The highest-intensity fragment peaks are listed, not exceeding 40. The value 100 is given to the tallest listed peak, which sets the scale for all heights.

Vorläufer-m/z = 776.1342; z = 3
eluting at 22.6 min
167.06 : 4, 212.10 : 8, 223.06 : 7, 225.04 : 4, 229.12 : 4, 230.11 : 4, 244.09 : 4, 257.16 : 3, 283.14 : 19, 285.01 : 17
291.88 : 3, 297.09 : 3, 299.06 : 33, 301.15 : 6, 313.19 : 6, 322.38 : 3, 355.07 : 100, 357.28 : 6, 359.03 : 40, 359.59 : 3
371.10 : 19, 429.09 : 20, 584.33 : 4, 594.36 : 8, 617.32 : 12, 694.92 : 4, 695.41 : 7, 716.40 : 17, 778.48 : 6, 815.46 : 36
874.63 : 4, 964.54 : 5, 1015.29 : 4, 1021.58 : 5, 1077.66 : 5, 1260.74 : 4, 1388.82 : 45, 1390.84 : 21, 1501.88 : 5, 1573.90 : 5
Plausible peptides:
1. [Carbamidomethyl]-ATALGLAVAIPTLIAYNSLLRK | doubtful
Ion assignments: [(212.10, "b2-H2O"), (230.11, "b2"), (283.14, "b3-H2O"), (301.15, "b3"), (584.33, "b6"), (694.92, "y12^2+"), (695.41, "y12^2+ isotope"), (778.48, "y14-NH3^2+"), (964.54, "y8"), (1077.66, "y9"), (1388.82, "y12"), (1501.88, "y13")]

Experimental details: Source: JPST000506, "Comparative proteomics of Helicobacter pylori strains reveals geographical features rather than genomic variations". Recorded for this sample: organism: Helicobacter pylori. Digestion enzyme: trypsin.